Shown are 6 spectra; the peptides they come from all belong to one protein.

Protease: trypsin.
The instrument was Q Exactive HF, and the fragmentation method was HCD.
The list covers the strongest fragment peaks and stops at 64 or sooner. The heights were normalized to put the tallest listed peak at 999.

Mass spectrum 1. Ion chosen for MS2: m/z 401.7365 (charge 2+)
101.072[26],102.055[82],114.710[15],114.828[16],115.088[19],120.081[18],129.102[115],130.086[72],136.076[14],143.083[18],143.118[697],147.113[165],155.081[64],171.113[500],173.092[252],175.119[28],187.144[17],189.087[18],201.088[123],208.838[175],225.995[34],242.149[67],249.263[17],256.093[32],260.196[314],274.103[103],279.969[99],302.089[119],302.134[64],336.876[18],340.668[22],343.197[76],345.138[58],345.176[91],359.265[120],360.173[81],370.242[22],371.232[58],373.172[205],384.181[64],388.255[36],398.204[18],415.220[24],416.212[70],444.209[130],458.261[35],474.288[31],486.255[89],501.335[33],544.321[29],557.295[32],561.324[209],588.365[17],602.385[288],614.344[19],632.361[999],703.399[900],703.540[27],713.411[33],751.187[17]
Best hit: VAASDVLK
Confidence in the match: 0.99
Could also be: -
Interpreted peaks:
* 115.088 = int. AA-CO
* 129.102 = y_1-H2O+
* 130.086 = y_1-NH3+
* 143.083 = int. AA
* 143.118 = a_2+
* 147.113 = y_1+
* 171.113 = b_2+
* 242.149 = b_3+
* 256.093 = int. ASD-H2O
* 260.196 = y_2+
* 274.103 = int. ASD
* 343.197 = y_7-H2O++
* 345.138 = int. AASD
* 359.265 = y_3+
* 373.172 = int. ASDV
* 416.212 = a_5+
* 444.209 = b_5+
* 474.288 = y_4+
* 561.324 = y_5+
* 614.344 = y_6-H2O+
* 632.361 = y_6+
* 703.399 = y_7+
Likely also present: AETLQLK (2+, m/z 401.74): b_2+ 201.088, b_3+ 302.134, y_3+ 388.255, b_4+ 415.220, y_5+ 602.385

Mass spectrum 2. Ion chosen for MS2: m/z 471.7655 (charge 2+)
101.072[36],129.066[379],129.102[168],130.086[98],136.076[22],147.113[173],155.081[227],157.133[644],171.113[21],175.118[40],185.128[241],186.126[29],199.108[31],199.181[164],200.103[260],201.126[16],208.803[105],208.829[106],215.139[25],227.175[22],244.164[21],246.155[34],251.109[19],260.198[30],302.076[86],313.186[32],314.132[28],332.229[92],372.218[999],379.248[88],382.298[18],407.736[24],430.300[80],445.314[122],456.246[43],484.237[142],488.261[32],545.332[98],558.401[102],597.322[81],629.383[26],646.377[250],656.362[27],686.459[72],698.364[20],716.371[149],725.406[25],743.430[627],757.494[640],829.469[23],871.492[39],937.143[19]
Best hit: AGAPTDGLIK
Confidence in the match: 0.99
Could also be: -
Interpreted peaks:
* 101.072 = a_2+
* 129.066 = b_2+
* 129.102 = y_1-H2O+
* 130.086 = y_1-NH3+
* 147.113 = y_1+
* 171.113 = int. GL
* 199.108 = int. PT
* 199.181 = int. LI-CO
* 200.103 = b_3+
* 227.175 = int. LI
* 260.198 = y_2+
* 314.132 = int. PTD
* 372.218 = y_7++
* 407.736 = y_8++
* 430.300 = y_4+
* 484.237 = int. PTDGL
* 545.332 = y_5+
* 597.322 = int. PTDGLI
* 646.377 = y_6+
* 743.430 = y_7+
* 871.492 = y_9+
Likely also present: AIAQLLGKK (2+, m/z 471.31): b_2+ 185.128, y_3+ 332.229, y_4+ 445.314, y_5+ 558.401, y_6+ 686.459, y_7+ 757.494

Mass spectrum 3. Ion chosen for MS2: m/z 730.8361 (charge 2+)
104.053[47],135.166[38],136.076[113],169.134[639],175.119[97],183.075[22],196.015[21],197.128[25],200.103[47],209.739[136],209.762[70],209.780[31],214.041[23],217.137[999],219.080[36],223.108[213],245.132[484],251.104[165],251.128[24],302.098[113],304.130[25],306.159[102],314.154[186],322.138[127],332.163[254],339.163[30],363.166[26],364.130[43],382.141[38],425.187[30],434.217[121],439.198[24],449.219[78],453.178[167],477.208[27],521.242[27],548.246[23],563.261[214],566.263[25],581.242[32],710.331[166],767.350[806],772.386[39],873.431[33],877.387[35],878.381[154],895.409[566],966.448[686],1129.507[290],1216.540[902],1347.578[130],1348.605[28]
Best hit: IMSYAQGFEQMR
Confidence in the match: 0.99
Could also be: -
Interpreted peaks:
* 104.053 = imm(M)
* 136.076 = imm(Y)
* 175.119 = y_1+
* 200.103 = int. AQ
* 217.137 = a_2+
* 219.080 = int. MS
* 223.108 = int. SY-CO
* 245.132 = b_2+
* 251.104 = int. SY
* 304.130 = int. SYA-H2O
* 306.159 = y_2+
* 314.154 = b_3-H2O+
* 322.138 = int. SYA
* 332.163 = b_3+
* 363.166 = int. YAQ
* 364.130 = int. MSY-H2O
* 382.141 = int. MSY
* 434.217 = y_3+
* 439.198 = y_7-H2O++
* 453.178 = int. MSYA
* 548.246 = b_5-H2O+
* 563.261 = y_4+
* 566.263 = b_5+
* 710.331 = y_5+
* 767.350 = y_6+
* 878.381 = y_7-NH3+
* 895.409 = y_7+
* 966.448 = y_8+
* 1129.507 = y_9+
* 1216.540 = y_10+
* 1347.578 = y_11+

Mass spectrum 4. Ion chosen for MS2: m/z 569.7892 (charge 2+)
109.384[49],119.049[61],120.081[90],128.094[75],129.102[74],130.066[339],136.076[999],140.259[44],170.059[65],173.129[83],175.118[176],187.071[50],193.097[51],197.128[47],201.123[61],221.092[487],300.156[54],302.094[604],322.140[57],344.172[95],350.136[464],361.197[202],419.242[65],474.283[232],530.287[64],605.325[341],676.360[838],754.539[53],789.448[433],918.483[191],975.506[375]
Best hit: YGELAMIWR
Confidence in the match: 0.99
Could also be: -
Interpreted peaks:
* 136.076 = imm(Y)
* 175.118 = y_1+
* 187.071 = int. GE
* 193.097 = a_2+
* 221.092 = b_2+
* 300.156 = int. GEL
* 322.140 = a_3+
* 344.172 = y_2-NH3+
* 350.136 = b_3+
* 361.197 = y_2+
* 474.283 = y_3+
* 605.325 = y_4+
* 676.360 = y_5+
* 789.448 = y_6+
* 918.483 = y_7+
* 975.506 = y_8+

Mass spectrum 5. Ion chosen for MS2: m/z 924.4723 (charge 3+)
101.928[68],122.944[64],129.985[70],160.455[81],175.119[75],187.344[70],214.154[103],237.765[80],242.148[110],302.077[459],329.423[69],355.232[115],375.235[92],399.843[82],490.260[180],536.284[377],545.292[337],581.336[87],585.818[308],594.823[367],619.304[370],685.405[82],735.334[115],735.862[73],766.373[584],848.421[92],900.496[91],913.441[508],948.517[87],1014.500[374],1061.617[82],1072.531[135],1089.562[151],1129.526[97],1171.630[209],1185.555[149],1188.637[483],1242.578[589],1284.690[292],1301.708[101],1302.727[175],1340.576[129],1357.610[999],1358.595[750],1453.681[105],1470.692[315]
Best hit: QLLPHLSQGDVLIDGGNTFFEDTVR
Confidence in the match: 0.99
Could also be: -
Interpreted peaks:
* 175.119 = y_1+
* 214.154 = a_2+
* 242.148 = b_2+
* 355.232 = b_3+
* 375.235 = y_3+
* 490.260 = y_4+
* 536.284 = b_10-H2O++
* 545.292 = b_10++
* 585.818 = b_11-H2O++
* 594.823 = b_11++
* 619.304 = y_5+
* 685.405 = b_6-NH3+
* 766.373 = y_6+
* 900.496 = b_8-NH3+
* 913.441 = y_7+
* 1014.500 = y_8+
* 1072.531 = b_10-NH3+
* 1089.562 = b_10+
* 1171.630 = b_11-NH3+
* 1185.555 = y_10+
* 1188.637 = b_11+
* 1242.578 = y_11+
* 1284.690 = b_12-NH3+
* 1301.708 = b_12+
* 1340.576 = y_12-NH3+
* 1357.610 = y_12+
* 1453.681 = y_13-NH3+
* 1470.692 = y_13+

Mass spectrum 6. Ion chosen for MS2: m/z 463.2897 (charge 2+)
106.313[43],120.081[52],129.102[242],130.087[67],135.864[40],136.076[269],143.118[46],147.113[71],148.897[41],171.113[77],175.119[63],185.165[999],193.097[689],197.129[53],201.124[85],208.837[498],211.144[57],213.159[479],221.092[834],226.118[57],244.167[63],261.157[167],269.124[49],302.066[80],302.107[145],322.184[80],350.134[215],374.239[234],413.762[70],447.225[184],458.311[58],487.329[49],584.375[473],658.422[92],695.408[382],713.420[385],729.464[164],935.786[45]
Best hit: LVEPILNK
Confidence in the match: 0.99
Could also be: -
Interpreted peaks:
* 129.102 = y_1-H2O+
* 130.087 = y_1-NH3+
* 147.113 = y_1+
* 185.165 = a_2+
* 211.144 = int. PI
* 213.159 = b_2+
* 244.167 = y_4++
* 261.157 = y_2+
* 374.239 = y_3+
* 487.329 = y_4+
* 584.375 = y_5+
* 695.408 = y_6-H2O+
* 713.420 = y_6+

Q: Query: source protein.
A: 6-phosphogluconate dehydrogenase, decarboxylating (BSQ49_07235, A0A3Q8CDJ1, Liquorilactobacillus hordei).

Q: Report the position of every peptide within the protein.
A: AGAPTDGLIK (76-85), QLLPHLSQGDVLIDGGNTFFEDTVR (86-110), LVEPILNK (151-158), VAASDVLK (299-306), IMSYAQGFEQMR (333-344), YGELAMIWR (356-364).

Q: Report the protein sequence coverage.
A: The covered part amounts to 72 of 473 residues (15%).